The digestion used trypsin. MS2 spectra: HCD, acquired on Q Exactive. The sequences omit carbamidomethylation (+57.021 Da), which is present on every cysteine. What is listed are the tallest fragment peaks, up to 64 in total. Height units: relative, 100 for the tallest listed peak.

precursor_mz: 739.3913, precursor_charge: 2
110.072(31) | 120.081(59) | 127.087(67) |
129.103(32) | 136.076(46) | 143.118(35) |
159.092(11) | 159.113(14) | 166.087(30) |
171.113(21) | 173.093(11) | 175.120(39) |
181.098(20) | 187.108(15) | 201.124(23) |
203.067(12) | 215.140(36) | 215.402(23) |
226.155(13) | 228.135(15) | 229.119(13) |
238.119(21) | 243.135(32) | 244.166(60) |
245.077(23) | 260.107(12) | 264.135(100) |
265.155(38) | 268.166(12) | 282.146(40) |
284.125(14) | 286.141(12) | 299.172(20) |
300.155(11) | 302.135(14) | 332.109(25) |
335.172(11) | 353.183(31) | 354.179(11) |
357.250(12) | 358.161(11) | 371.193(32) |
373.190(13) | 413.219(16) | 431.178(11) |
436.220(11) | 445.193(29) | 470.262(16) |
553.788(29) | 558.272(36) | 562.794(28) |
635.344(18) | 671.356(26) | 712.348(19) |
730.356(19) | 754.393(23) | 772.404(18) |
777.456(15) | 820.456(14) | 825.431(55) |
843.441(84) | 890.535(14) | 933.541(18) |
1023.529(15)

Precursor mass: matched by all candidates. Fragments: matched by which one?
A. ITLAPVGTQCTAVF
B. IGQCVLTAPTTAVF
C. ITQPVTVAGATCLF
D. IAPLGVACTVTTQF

B, namely IGQCVLTAPTTAVF. Count of matched b and y ions: 3 for A, 9 for B, 2 for C and 1 for D.

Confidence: high
Peak identities: imm. F (120.081) | a2+ (143.118) | y1+ (166.087) | b2+ (171.113) | y2+ (265.155) | b3-NH3+ (282.146) | b3+ (299.172) | internal PTT (300.155) | internal TAPT (371.193) | internal CVL (373.190) | internal PTTAV (470.262) | b5+ (558.272) | y6+ (635.344) | b6+ (671.356) | b7-H2O+ (754.393) | b7+ (772.404) | b8-H2O+ (825.431) | b8+ (843.441) | b10-H2O+ (1023.529)